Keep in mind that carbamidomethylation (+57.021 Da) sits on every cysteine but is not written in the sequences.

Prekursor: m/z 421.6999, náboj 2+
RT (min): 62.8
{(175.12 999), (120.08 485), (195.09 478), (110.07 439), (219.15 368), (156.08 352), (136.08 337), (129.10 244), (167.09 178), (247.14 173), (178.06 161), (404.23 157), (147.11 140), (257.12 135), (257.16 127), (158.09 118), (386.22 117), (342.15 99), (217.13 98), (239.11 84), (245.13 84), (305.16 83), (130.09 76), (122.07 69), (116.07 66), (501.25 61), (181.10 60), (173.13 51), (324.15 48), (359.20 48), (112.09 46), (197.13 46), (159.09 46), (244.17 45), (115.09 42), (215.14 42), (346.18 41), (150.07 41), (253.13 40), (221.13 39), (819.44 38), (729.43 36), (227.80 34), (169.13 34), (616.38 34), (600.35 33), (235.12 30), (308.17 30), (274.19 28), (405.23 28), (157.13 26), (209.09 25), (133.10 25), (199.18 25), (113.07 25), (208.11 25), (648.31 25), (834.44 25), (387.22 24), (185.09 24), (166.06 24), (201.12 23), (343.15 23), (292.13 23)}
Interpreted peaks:
y1 +H: 156.08
y2 +T: 257.12
y4 +PF: 501.25
y5 +F: 648.31
b2 +GH: 195.09
b3 +F: 342.15
y2-H2O: 239.11
b3-H2O: 324.15
a2: 167.09
PFT internal: 346.18
Imm-H: 110.07
Imm-F: 120.08
Putative peptide: GHFPFTH - likely, 80%; else anything else - long shot, 20%

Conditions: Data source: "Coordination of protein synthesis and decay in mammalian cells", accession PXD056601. The sample material stems from Mus musculus. Enzyme used for proteolysis: trypsin. Instrument used: Orbitrap Exploris 480. Fragmentation used: HCD.